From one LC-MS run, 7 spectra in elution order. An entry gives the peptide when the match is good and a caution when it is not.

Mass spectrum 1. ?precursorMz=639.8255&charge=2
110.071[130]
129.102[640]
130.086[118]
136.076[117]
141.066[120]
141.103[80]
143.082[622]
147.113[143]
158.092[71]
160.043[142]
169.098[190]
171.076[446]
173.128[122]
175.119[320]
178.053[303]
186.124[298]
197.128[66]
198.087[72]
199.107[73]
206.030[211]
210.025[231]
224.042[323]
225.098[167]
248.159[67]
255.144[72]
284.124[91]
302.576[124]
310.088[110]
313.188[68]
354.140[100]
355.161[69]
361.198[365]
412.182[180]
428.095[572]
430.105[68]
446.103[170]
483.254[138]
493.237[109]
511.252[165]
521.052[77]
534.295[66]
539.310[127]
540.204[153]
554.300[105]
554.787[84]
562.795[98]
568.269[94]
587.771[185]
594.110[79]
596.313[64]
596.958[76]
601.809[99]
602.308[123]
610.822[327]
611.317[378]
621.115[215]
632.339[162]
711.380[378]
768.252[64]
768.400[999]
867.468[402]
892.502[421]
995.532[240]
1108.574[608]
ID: GP(+15.99)P(+15.99)GAVGPP(+15.99)GP(+15.99)VGR (50%) / GP(+15.99)P(+15.99)GAVGP(+15.99)P(+15.99)GPVGR (20%)
Peak labels (top candidate):
* 768.40 = y8
* 143.08 = a2
* 1108.57 = y12
* 171.08 = b2
* 867.47 = y9
* 611.32 = y13++
* 711.38 = y7
* 175.12 = y1
* 995.53 = y11
* 412.18 = b5
* 511.25 = b6
* 483.25 = a6
* 493.24 = b6-H2O
* 568.27 = b7
* 284.12 = b3
* 554.79 = y12++
* 158.09 = y1-NH3
* 355.16 = P(+15.99)P(+15.99)GA internal

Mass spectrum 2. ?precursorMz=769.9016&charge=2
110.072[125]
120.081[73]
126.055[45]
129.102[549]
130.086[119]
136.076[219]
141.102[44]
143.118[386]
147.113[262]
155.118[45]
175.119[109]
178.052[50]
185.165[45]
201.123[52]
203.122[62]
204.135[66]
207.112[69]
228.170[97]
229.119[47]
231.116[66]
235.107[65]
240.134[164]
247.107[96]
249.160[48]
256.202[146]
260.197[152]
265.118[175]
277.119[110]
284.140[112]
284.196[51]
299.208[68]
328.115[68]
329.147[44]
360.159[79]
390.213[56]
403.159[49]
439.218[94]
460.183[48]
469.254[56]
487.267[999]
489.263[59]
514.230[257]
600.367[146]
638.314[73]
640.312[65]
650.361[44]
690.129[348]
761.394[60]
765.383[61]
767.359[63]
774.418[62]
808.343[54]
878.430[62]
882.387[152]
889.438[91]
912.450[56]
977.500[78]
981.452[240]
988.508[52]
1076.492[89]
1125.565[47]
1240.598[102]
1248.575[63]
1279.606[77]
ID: (+57.02)-LKDHVDWVNDIK (60%) / LK(+57.02)DHVDWVNDIK (10%)
Peak labels (top candidate):
* 129.10 = y1-H2O
* 143.12 = a1
* 147.11 = y1
* 260.20 = y2
* 110.07 = Imm-H
* 130.09 = y1-NH3
* 1240.60 = y10
* 889.44 = y7
* 1279.61 = b10
* 299.21 = b2
* 640.31 = b10++
* 774.42 = y6
* 765.38 = b6
* 761.39 = precursor-NH3++
* 489.26 = y4
* 988.51 = y8
* 1125.57 = y9
* 650.36 = b5
* 329.15 = VND internal

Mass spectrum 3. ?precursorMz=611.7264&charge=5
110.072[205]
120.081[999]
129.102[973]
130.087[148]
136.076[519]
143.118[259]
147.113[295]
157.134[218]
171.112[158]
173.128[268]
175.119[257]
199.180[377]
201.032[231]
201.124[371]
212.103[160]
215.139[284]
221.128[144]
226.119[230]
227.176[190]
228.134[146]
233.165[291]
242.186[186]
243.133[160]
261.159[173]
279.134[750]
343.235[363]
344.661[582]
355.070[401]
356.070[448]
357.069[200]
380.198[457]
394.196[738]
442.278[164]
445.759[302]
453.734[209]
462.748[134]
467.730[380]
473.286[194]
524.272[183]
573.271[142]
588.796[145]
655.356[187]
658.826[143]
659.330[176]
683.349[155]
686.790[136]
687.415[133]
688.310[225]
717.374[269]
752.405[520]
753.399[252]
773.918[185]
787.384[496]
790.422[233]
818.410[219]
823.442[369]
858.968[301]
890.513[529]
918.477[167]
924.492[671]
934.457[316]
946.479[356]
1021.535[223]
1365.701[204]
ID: ALHDHNVFLEGTLLKPNMVTAGQSHPVK with an M+1 precursor (90%)
Matched intensity: 44% | Bonds covered: 11 of 27 | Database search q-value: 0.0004
Peak labels:
* 120.08 = Imm-F
* 129.10 = y1-H2O
* 394.20 = b7++
* 924.49 = y9
* 344.66 = b6++
* 752.41 = y7
* 787.38 = b7
* 467.73 = b8++
* 823.44 = y8
* 343.24 = y3
* 934.46 = b8
* 147.11 = y1
* 688.31 = b6
* 157.13 = a2
* 110.07 = Imm-H
* 1365.70 = y13
* 524.27 = b9++
* 659.33 = b12-H2O++ iso1
* 683.35 = y13++
* 130.09 = y1-NH3
* 588.80 = b10++
* 658.83 = b12-H2O++
* 462.75 = y9++

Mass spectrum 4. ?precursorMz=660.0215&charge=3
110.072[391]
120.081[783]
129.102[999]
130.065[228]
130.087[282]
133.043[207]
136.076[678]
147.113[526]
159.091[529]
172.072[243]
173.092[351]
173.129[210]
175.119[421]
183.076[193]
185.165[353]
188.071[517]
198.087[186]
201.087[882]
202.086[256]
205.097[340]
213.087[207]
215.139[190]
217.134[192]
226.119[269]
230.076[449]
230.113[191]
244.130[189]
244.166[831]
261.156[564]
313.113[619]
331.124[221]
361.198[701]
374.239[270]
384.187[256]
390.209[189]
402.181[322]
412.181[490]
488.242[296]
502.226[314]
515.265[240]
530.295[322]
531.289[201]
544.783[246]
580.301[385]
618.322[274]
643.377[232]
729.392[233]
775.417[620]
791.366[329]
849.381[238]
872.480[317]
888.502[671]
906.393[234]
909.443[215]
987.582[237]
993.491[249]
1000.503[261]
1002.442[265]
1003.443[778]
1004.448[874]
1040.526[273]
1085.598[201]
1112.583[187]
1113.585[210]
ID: (+57.02)-GTLLGHNGWITQIATNPK (40%)
Peak labels:
* 129.10 = y1-H2O
* 244.17 = y2
* 159.09 = Imm-W
* 147.11 = y1
* 110.07 = Imm-H
* 530.30 = y5
* 872.48 = y8
* 488.24 = b9-H2O++
* 130.09 = y1-NH3
* 993.49 = b9
* 544.78 = b10-H2O++
* 643.38 = y6
* 198.09 = b2-H2O

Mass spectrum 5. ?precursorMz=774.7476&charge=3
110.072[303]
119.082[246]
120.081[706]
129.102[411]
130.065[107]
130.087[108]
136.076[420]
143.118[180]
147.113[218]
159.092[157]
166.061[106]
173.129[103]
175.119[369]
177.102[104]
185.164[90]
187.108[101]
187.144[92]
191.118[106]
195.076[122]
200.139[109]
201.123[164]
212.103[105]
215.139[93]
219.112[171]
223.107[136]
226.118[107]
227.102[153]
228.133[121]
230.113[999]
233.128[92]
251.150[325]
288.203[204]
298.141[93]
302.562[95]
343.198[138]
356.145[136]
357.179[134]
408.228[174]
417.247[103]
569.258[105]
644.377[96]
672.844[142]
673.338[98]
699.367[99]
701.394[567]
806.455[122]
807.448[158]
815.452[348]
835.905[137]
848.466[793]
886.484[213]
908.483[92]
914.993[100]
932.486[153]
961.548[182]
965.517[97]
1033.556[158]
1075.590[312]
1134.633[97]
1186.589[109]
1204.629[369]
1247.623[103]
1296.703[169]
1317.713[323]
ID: NKFQVSLDVQQFAPEEITVK with an M+2 precursor (90%)
Matched intensity: 20% | Bonds covered: 5 of 19 | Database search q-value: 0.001
Peak labels:
* 120.08 = Imm-F
* 129.10 = y1-H2O
* 815.45 = y7
* 147.11 = y1
* 886.48 = y8
* 408.23 = y7++
* 1033.56 = y9
* 932.49 = b8
* 130.09 = y1-NH3
* 226.12 = b2-NH3

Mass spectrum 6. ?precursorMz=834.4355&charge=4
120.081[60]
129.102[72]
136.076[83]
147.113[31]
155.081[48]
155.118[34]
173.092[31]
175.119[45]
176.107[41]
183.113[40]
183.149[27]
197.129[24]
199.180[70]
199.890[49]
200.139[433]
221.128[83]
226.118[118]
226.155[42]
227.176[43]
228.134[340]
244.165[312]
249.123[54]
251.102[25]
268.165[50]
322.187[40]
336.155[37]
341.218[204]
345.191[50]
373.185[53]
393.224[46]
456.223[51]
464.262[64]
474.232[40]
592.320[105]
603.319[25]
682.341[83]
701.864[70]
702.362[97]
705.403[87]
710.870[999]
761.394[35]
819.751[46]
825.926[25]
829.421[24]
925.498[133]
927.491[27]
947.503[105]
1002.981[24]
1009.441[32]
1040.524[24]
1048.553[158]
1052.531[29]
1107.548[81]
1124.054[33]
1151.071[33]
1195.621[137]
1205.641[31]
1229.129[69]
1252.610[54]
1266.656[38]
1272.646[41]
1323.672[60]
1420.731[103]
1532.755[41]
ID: NIIITAYSPLGSPDRPWAKPDDPQLLDDPK with an M+2 precursor (90%)
Matched intensity: 37% | Bonds covered: 10 of 29 | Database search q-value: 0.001
Peak labels:
* 200.14 = a2
* 228.13 = b2
* 244.17 = y2
* 341.22 = b3
* 925.50 = y8
* 682.34 = y12-NH3++
* 136.08 = Imm-Y
* 129.10 = y1-H2O
* 1229.13 = y22++
* 1252.61 = y11
* 268.17 = PLG internal
* 819.75 = y22+++
* 226.16 = y2-H2O
* 1272.65 = y23++
* 336.16 = TAY internal
* 1124.05 = y20++
* 147.11 = y1
* 1040.52 = y9

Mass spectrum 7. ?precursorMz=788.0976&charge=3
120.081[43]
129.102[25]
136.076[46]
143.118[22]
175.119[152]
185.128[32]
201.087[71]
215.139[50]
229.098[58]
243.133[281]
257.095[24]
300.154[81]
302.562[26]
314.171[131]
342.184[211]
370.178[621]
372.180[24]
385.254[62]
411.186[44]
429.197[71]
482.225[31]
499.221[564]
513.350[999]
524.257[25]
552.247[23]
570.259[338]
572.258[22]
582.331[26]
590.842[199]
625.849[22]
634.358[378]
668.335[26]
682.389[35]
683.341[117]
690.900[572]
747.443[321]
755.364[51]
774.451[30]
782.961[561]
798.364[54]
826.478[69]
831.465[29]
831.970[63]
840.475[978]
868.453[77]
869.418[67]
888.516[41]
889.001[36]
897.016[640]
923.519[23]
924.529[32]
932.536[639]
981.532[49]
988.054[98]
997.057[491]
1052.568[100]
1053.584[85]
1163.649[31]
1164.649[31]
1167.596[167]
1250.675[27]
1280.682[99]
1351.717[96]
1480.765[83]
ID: C(+39.99)LIEALDAILSPTRPTDKPLR (75%)
Peak labels:
* 513.35 = y4
* 840.48 = y15++
* 897.02 = y16++
* 932.54 = y17++
* 370.18 = b3
* 690.90 = y12++
* 499.22 = b4
* 782.96 = y14++
* 997.06 = y18++
* 634.36 = y11++
* 570.26 = b5
* 747.44 = y13++
* 243.13 = IE internal
* 342.18 = a3
* 590.84 = y10++
* 175.12 = y1
* 314.17 = IEA internal
* 683.34 = b6
* 988.05 = y18-H2O++
* 300.15 = ALD internal
* 429.20 = EALD internal
* 201.09 = EA internal
* 826.48 = y7
* 385.25 = y3
* 229.10 = a2
* 798.36 = b7
* 215.14 = IE-CO internal
* 682.39 = y12-NH3++
* 185.13 = AL internal
* 1164.65 = y10-NH3 iso1
* 1163.65 = y10-NH3
* 774.45 = y14-NH3++
* 831.47 = y15-H2O++
* 1250.68 = y11-NH3
* 582.33 = y10-NH3++
* 668.34 = PTRPTD internal
* 257.10 = b2
* 552.25 = b5-H2O
* 625.85 = y11-NH3++

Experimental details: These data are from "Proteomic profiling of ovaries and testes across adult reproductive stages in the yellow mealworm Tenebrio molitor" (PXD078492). The sample was taken from Tenebrio molitor. The sample: material: ovary; time: 1 days post-eclosion. Cleavage enzyme: trypsin. Data were collected with HCD fragmentation on Q Exactive HF.